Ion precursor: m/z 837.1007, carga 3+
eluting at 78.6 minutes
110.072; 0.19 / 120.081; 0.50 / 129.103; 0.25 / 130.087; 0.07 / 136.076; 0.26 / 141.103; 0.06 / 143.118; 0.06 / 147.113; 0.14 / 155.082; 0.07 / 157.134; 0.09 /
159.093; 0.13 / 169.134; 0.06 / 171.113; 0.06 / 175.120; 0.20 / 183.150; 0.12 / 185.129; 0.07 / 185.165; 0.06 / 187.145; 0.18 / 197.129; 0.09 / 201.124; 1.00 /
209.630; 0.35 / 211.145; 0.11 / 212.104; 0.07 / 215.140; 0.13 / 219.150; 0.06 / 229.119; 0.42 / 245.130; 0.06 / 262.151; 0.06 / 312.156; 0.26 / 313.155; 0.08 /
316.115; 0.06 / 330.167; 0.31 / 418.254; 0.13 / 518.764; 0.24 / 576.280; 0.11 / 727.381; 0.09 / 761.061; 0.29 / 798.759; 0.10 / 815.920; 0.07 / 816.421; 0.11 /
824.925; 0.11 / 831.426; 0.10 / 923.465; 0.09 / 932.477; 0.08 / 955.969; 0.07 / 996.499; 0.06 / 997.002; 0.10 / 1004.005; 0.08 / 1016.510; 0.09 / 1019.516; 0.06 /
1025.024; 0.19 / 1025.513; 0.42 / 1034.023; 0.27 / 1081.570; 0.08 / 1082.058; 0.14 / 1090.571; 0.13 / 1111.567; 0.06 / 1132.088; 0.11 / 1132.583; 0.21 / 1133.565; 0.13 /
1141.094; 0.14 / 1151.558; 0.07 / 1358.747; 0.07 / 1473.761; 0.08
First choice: DITLGFVDLLRDDFVEQDRSR, good, 90%
Modified residues: none | Calculated mass: 2508.2609 Da | Error: +7.7 ppm | Neutral mass: 2508.280 Da | Order not shown by the fragments: G5-D8, L9-D12, F14-D18
Ion assignments: a2 201.124, imm F 120.081, y17-NH3²⁺ 1025.513, b2 229.119, y3²⁺ 209.630, b3 330.167, y19³⁺ 761.061, y17²⁺ 1034.023, b3-H2O 312.156, y8²⁺ 518.764, y19-NH3²⁺ 1132.583, y1 175.120, y17-H2O²⁺ 1025.024, internal IT-CO 187.145, y18-NH3²⁺ 1082.058, y19²⁺ 1141.094, internal IT 215.140, y3 418.254, y18²⁺ 1090.571, y13-NH3²⁺ 816.421, y13²⁺ 824.925, y19-H2O²⁺ 1132.088, y9²⁺ 576.280, y16-NH3²⁺ 997.002, y20³⁺ 798.759, precursor-NH3³⁺ 831.426, internal IT-H2O 197.129, y15-NH3²⁺ 923.465, y18³⁺ 727.381, y18-H2O²⁺ 1081.570, b13 1473.761, y9 1151.558, b12 1358.747, y13-H2O²⁺ 815.920, y2 262.151, internal LG-CO 143.118, internal LG 171.113, y16-H2O²⁺ 996.499

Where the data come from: Digestion protease: trypsin. Tandem mass spectra were obtained by HCD.